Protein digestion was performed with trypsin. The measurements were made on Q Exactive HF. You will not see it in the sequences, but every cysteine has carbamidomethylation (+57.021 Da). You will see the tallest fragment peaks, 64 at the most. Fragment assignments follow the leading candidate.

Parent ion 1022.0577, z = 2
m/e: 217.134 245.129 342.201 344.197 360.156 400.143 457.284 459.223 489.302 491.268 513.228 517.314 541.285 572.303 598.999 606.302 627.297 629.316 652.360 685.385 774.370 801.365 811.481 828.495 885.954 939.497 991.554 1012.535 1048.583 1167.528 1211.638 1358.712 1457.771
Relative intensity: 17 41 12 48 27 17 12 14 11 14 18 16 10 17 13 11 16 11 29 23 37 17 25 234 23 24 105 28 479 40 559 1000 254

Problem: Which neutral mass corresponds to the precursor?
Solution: Using (m/z − 1.00728) × 2, the mass is 2042.101 Da.

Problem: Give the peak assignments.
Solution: y11 at 1358.712, y10 at 1211.638, y9 at 1048.583, y12 at 1457.771, y7 at 828.495, y8 at 991.554, internal PFV at 344.197, internal PF at 245.129, internal DPF at 360.156, y7-NH3 at 811.481, b6 at 685.385, internal PF-CO at 217.134, y4 at 517.314, internal DPFV at 459.223, b3 at 342.201

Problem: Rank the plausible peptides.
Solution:
- LLDPFVFYGYPTIQTLR: firm

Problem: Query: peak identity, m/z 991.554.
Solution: m/z 991.554 is labelled y8, which refers to the last 8 residues (YPTIQTLR), charge 1+.

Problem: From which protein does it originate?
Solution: Putative 60S ribosomal protein L7-B (BN1205_001370, B6KHN2, Toxoplasma gondii), residues 157 to 173.

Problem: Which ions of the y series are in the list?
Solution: y4, y7, y8, y9, y10, y11 and y12.

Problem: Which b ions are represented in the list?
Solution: b3 and b6.